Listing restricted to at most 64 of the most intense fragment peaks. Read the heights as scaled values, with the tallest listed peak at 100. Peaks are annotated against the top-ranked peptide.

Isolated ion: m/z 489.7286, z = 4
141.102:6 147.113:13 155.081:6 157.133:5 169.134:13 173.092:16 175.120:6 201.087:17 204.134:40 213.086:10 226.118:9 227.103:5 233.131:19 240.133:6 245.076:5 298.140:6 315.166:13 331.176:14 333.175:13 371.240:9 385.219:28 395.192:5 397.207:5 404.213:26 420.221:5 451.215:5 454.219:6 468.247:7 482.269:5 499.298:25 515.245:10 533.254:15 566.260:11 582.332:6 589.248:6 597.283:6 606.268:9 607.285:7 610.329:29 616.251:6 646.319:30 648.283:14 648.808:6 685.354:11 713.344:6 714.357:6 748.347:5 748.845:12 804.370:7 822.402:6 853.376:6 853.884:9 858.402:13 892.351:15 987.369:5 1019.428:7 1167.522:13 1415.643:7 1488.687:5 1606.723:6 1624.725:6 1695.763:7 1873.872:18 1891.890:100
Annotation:
m/z 204.134: y2
m/z 404.213: y4
m/z 233.131: a2
m/z 892.351: y8
m/z 533.254: y5
m/z 648.283: y6
m/z 147.113: y1
m/z 1167.522: y10
m/z 315.166: y3-H2O
m/z 333.175: y3
m/z 515.245: y5-H2O
m/z 1695.763: y15
m/z 468.247: b5-CH4SO
m/z 1624.725: y14
m/z 597.283: b6-CH4SO
m/z 748.347: y13^2
m/z 395.192: b7^2
m/z 1488.687: b13-CH4SO
m/z 397.207: b4-CH4SO
Possible identities:
1) M[Oxidation]LAEAEKFKDEDEAEGK	high
Mods: oxidation on M1; Calculated monoisotopic mass: 1954.8830 Da; Explained intensity: 31%; Organism: Sordaria macrospora; Neutral mass: 1954.885 Da; Residues whose order the peaks leave open: M1-L2, A5-K7, F8-K9, D10-E11

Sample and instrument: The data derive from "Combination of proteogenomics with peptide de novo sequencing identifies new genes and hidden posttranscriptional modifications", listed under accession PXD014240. Origin (species): Sordaria macrospora. Sample conditions: strain: R19027 (wild type); genotype: wild type; genome: PRJNA391581; material: mycelium; time: 7 days; medium: BMM liquid medium; method: trypsin digestion, pH 8. Proteolysis was carried out with trypsin.